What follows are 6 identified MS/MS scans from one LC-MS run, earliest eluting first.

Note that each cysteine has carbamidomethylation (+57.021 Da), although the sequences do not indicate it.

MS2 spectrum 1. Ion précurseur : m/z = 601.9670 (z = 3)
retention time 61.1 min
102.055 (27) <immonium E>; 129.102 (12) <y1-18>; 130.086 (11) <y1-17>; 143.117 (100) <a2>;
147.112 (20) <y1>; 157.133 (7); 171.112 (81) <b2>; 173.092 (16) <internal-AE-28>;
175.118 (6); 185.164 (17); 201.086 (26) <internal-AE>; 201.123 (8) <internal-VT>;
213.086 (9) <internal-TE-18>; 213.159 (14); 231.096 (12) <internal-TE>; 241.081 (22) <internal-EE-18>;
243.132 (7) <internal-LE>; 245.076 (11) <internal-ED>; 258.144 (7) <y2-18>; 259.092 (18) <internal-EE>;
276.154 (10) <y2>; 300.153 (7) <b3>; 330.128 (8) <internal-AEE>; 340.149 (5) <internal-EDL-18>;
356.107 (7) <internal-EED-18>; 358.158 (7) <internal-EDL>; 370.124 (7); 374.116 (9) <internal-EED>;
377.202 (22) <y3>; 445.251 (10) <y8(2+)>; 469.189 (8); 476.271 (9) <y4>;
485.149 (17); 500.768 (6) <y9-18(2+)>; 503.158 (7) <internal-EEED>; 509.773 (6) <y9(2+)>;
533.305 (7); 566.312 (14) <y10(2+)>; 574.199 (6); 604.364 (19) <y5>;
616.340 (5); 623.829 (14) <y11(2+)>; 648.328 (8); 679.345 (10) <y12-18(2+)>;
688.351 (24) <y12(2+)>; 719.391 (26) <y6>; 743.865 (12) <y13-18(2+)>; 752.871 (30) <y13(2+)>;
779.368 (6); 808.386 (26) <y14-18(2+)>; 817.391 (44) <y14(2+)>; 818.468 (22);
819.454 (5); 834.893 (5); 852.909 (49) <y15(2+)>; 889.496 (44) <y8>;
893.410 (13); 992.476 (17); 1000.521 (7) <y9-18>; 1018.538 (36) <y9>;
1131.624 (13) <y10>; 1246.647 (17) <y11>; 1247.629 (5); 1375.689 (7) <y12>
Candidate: VAEEEDLEAVDKVTEK
Estimated probability: 99%
Other candidates: none found
Intensity explained: 84% | Organism: Marchantia polymorpha | Order not shown by the fragments: A9-V10
Probable second peptide in the scan: LVVNMDGTVTR, 2+, precursor 602.82. Ions: y1 at 175.12, b2 at 213.16, y5 at 533.31, y6 at 648.33, y7 at 779.37, y8 at 893.41, y9 at 992.48

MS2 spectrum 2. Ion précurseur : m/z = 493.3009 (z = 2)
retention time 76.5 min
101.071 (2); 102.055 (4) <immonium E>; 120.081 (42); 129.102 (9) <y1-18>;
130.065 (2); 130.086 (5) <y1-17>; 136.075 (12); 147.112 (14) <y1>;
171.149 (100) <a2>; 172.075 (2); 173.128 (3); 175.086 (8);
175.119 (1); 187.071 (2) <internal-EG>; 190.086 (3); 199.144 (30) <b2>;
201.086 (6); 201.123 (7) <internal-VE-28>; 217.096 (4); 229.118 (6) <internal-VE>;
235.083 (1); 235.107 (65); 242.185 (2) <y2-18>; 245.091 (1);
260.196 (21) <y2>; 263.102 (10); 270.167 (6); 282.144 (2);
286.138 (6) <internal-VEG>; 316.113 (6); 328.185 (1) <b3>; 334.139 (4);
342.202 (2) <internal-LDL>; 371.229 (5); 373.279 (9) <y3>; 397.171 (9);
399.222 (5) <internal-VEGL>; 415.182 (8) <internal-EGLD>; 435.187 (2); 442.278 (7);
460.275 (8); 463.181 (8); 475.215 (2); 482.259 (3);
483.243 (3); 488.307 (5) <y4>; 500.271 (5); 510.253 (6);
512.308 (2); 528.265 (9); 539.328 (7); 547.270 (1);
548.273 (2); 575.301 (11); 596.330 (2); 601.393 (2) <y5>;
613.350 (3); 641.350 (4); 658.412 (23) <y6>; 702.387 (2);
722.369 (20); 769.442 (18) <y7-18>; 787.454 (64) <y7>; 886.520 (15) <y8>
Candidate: VVEGLDLLK
Estimated probability: 99%
Other candidates: none found
Intensity explained: 54% | Organism: Marchantia polymorpha | Order not shown by the fragments: none

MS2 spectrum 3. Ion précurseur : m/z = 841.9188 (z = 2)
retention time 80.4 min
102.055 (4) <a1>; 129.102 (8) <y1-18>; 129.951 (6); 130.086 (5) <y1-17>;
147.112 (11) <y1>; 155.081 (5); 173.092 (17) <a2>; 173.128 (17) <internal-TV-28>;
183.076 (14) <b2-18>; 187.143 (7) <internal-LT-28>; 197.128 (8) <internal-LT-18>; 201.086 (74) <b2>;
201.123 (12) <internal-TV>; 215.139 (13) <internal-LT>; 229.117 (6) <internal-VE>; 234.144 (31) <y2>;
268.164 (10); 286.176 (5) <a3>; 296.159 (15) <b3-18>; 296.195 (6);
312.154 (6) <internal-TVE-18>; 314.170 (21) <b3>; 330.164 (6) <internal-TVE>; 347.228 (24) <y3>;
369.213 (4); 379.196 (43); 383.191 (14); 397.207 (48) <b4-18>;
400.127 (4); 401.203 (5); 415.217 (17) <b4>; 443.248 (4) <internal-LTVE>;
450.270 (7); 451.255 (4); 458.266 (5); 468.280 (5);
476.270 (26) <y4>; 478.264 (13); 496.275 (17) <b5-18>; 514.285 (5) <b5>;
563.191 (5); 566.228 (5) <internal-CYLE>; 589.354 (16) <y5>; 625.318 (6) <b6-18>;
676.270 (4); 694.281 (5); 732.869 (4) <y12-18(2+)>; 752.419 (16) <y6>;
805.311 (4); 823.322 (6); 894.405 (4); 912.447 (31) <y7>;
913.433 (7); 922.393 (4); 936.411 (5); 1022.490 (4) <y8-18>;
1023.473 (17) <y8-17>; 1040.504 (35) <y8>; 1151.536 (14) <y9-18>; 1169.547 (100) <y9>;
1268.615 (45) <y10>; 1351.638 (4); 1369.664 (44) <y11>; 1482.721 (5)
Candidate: EALTVEQCYLELSK
Estimated probability: 99%
Other candidates: none found
Intensity explained: 81% | Organism: Marchantia polymorpha | Order not shown by the fragments: E1-A2

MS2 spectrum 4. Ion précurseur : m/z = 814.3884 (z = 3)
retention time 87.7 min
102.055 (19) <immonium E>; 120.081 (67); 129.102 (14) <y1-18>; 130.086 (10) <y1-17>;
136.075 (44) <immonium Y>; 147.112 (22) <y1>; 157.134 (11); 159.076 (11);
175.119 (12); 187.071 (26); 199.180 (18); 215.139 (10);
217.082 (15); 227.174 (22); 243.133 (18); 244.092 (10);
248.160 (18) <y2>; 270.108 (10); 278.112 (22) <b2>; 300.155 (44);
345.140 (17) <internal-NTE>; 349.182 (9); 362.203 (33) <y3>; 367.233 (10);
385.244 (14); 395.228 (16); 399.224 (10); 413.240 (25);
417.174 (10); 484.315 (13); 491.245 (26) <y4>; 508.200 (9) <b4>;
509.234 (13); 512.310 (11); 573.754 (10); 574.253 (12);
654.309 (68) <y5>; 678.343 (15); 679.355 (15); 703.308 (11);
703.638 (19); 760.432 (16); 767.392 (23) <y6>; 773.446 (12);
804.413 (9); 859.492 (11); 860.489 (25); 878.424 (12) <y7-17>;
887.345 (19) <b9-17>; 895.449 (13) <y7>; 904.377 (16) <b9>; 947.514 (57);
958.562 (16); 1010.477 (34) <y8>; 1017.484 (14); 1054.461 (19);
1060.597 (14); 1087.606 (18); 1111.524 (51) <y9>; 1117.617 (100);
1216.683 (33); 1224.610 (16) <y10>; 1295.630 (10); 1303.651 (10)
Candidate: YNTENGGPALEALTDQIYENTK
Estimated probability: 99%
Other candidates: none found
Intensity explained: 37% | Order not shown by the fragments: Y1-N2, T3-E4, N5-A9, L10-A12
Probable second peptide in the scan: EGLLVGISSGAATAAAIK, 2+, precursor 814.96. Ions: b2 at 187.07, b3 at 300.16, b4 at 413.24, b5 at 512.31, y9 at 773.45, y11 at 947.51, y12 at 1060.60, y13 at 1117.62, y14 at 1216.68

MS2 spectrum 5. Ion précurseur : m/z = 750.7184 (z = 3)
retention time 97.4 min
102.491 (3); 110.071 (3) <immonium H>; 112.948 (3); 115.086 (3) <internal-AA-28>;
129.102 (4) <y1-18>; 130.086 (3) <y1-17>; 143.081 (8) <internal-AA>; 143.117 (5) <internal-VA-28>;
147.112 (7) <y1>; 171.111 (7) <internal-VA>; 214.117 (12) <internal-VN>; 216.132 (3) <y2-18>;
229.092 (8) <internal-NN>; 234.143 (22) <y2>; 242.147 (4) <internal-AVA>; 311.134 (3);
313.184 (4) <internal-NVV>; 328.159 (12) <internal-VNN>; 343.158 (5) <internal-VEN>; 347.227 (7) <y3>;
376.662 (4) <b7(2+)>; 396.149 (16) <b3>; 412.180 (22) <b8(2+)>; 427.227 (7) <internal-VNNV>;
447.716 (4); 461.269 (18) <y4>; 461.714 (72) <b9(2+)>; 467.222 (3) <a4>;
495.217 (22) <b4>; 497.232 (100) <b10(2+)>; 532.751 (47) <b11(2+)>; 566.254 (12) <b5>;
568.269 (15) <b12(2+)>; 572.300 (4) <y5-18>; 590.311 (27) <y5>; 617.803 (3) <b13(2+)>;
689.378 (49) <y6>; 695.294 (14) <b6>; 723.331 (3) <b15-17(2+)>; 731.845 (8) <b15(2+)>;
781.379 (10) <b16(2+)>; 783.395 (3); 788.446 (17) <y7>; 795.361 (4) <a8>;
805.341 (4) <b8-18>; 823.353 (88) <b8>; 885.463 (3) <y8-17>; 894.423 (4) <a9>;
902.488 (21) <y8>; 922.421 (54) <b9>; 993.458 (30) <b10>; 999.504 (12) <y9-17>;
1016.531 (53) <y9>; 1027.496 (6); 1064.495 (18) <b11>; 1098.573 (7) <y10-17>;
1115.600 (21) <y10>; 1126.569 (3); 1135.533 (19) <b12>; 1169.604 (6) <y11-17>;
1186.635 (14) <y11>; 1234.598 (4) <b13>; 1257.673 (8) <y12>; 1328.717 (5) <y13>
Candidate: (+42.01)-SEHVAEGAVAAAVNNVVENLSK
Estimated probability: 99%
Other candidates: none found
Intensity explained: 97% | Organism: Marchantia polymorpha | Order not shown by the fragments: S1-H3

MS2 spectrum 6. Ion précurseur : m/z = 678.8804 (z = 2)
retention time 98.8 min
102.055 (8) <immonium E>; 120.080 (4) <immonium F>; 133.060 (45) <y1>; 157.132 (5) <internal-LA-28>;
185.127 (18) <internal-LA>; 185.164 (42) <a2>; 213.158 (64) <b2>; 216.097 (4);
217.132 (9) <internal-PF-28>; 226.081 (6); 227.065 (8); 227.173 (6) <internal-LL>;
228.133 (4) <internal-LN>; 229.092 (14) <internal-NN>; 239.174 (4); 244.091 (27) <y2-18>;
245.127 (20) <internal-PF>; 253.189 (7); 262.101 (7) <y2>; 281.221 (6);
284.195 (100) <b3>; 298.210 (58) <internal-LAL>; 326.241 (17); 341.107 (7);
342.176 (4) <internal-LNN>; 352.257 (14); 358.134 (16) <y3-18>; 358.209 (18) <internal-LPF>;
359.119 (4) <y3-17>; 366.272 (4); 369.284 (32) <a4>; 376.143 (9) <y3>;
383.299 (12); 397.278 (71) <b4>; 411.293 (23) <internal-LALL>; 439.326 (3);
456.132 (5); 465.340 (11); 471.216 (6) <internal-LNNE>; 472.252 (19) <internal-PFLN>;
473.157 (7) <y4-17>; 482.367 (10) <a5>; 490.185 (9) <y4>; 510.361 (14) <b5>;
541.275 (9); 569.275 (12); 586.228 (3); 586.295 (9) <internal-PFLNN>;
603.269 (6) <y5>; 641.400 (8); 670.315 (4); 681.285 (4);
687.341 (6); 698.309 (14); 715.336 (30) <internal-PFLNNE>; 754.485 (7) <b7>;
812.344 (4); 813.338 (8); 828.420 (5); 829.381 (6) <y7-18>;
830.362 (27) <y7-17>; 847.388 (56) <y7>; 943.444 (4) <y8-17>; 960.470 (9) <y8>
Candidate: VLALLPFLNNEN
Estimated probability: 99%
Other candidates: none found
Intensity explained: 82% | Organism: Marchantia polymorpha | Order not shown by the fragments: V1-L2, P6-F7

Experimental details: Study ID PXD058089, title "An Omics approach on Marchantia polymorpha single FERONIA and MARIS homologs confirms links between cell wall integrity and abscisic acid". Derived from Marchantia polymorpha. Sample conditions: run type: fraction series; material: thallus with rhizoids; pooled conditions: Tak-1, Tak-2, Mpfer-1, Mpmri-1; extract: strong cation exchange fractionation; fraction: SCX fraction 5. Peptides were produced with trypsin as the protease. Instrument: Q Exactive Plus; fragmentation: HCD.